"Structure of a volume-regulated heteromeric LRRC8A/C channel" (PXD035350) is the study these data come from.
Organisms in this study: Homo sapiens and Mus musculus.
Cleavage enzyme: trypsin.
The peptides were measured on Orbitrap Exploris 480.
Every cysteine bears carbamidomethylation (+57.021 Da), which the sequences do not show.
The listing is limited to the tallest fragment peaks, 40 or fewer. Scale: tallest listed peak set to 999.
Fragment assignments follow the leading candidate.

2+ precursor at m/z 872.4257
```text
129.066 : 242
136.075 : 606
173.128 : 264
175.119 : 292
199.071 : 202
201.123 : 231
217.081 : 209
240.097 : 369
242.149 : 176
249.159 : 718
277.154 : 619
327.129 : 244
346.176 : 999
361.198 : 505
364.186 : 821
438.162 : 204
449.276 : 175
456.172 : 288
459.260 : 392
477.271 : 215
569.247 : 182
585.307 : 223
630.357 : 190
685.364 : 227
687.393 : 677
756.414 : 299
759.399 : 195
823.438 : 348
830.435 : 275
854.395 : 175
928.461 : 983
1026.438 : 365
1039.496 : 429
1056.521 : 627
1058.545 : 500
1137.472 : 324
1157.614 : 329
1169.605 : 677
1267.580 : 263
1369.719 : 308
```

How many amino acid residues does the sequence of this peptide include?
Peptide length = 14 residues.

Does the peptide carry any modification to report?
Yes, it has phosphorylation on S9.

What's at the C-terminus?
Arginine, R.

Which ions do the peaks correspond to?
175.119 y1+, 361.198 y2+, 687.393 y5+, 854.395 y6+, 1026.438 y8+, 1267.580 y10+, 277.154 b2+, 364.186 b3+, 477.271 b4+, 756.414 y6-H3PO4+, 928.461 y8-H3PO4+, 1169.605 y10-H3PO4+, 585.307 y10-H3PO4++, 1369.719 y12-H3PO4+, 685.364 y12-H3PO4++, 346.176 b3-H2O+, 459.260 b4-H2O+, 249.159 a2+, 449.276 a4+, 823.438 p-H3PO4++, 173.128 int SI-CO, 201.123 int SI, 242.149 int LQ, 136.075 Y immonium

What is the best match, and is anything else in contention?
LYSILQGDS(ph)PTKWR (prob. 0.99)

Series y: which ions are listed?
y1, y2, y5, y6, y8 and y10.

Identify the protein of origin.
U2 snRNP-associated SURP motif-containing protein (U2SURP, O15042, Homo sapiens), residues 477 to 490; number of other genes with the same peptide: 1.

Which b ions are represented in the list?
b2, b3 and b4.

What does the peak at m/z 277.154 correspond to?
mz=277.154; ion=b2+; description=the first 2 residues (LY), charge 1+